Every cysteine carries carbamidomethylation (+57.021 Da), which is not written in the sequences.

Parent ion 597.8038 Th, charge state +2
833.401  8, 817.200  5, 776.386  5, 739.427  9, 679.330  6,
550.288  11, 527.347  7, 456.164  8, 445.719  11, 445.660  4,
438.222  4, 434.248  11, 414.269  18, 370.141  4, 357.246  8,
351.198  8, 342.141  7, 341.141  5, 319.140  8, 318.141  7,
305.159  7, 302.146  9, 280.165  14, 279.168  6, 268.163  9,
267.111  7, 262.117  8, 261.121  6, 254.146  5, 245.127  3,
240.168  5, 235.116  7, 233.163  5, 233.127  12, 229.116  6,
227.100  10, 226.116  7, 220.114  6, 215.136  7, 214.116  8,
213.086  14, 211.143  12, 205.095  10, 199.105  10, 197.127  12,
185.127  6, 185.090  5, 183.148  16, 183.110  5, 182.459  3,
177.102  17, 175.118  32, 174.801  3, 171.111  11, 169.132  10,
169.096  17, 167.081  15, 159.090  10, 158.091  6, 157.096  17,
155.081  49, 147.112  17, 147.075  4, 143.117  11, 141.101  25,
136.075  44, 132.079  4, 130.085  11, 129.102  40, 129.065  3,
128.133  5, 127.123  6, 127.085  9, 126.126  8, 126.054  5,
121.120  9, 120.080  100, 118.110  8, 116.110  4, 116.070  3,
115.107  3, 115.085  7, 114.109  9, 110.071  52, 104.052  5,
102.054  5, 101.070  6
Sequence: PAGDDPDIGPIK
P(correct): 90%
Calculated monoisotopic mass: 1193.5928 Da
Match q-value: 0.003
Measured neutral mass: 1193.593 Da
Assignments:
129.102 → y1-H2O
130.085 → y1-NH3
141.101 → a2
147.112 → y1
169.096 → b2
226.116 → b3
341.141 → b4
357.246 → y3
414.269 → y4
456.164 → b5
527.347 → y5
739.427 → y7

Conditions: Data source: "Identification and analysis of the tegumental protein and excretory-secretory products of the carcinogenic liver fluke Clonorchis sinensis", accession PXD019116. The study covers Rattus norvegicus and Clonorchis sinensis. Sample conditions: time: adult stage. Cleaved with trypsin. Instrument used: LTQ Orbitrap Elite.